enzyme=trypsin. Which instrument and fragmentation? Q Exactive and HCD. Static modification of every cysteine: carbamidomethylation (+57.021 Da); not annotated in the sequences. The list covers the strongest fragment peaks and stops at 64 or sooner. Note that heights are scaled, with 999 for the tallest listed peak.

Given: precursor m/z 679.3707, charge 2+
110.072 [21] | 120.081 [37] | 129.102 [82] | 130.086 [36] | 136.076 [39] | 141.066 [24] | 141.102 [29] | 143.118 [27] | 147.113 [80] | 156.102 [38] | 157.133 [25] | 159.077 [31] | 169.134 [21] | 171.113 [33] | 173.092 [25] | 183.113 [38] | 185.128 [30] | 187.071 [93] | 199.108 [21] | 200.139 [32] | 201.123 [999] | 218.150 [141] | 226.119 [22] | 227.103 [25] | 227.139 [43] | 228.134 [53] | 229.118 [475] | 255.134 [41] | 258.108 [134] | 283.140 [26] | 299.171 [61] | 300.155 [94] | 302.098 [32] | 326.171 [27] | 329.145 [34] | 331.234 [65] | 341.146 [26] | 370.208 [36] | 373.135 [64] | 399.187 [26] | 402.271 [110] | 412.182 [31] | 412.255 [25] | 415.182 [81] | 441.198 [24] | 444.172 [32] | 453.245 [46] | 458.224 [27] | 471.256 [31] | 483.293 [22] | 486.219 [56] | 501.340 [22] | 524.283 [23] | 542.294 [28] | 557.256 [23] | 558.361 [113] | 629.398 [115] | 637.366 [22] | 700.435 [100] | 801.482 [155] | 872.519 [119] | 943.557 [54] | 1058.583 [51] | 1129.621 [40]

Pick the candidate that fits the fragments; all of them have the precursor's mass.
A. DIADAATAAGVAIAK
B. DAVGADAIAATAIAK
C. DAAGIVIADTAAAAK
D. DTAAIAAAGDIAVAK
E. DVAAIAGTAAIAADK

A; DIADAATAAGVAIAK. The b and y ion matches total 18 for A, 5 for B, 4 for C, 3 for D and 1 for E.

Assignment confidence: confident, 99%
Assignments: y1-18 129.102 | y1-17 130.086 | int VA-28 143.118 | y1 147.113 | int IA-28 157.133 | int AD-28 159.077 | int VA 171.113 | int AT 173.092 | int IA 185.128 | int AD 187.071 | y2-18 200.139 | a2 201.123 | y2 218.150 | int AGV 228.134 | b2 229.118 | int ADA 258.108 | int AAGV 299.171 | b3 300.155 | int ADAA 329.145 | y3 331.234 | y4 402.271 | b4 415.182 | a5 458.224 | b5 486.219 | y5 501.340 | b6 557.256 | y6 558.361 | y7 629.398 | y8 700.435 | y9 801.482 | y10 872.519 | y11 943.557 | y12 1058.583 | y13 1129.621